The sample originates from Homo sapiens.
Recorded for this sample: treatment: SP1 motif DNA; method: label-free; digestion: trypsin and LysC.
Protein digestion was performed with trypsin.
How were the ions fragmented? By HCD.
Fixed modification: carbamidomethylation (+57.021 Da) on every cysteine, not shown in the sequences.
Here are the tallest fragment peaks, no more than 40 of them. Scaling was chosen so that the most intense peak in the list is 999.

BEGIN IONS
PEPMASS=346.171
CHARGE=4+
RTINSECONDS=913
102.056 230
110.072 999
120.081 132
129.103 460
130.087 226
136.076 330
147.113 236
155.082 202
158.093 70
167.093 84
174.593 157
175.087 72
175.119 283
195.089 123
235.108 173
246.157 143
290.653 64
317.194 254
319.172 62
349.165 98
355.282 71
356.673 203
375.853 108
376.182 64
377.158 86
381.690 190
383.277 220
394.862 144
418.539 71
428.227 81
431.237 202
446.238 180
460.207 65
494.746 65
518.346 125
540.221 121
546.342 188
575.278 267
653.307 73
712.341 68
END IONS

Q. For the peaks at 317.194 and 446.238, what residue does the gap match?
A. For a gap of 129.044, the match is glutamate (E), with residue mass 129.043.

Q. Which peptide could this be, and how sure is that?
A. QAGHYLHEEAAR, probability 99%

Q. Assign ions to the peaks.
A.
- y1, 175.119
- y2, 246.157
- y3, 317.194
- y4, 446.238
- y5, 575.278
- y6, 712.341
- y6++, 356.673
- y8++, 494.746
- y9+++, 375.853
- y10+++, 394.862
- y11+++, 418.539
- y1-NH3, 158.093
- y4-H2O, 428.227
- b4-NH3, 377.158
- b5-NH3, 540.221
- b6-NH3, 653.307
- b8-NH3++, 460.207
- internal GH-CO, 167.093
- internal GH, 195.089
- immonium E, 102.056
- immonium H, 110.072
- immonium Y, 136.076

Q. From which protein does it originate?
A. Calcineurin-binding protein cabin-1 (CABIN1, Q9Y6J0), residues 1232 to 1243.

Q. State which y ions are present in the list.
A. y1, y2, y3, y4, y5, y6, y8, y9, y10 and y11.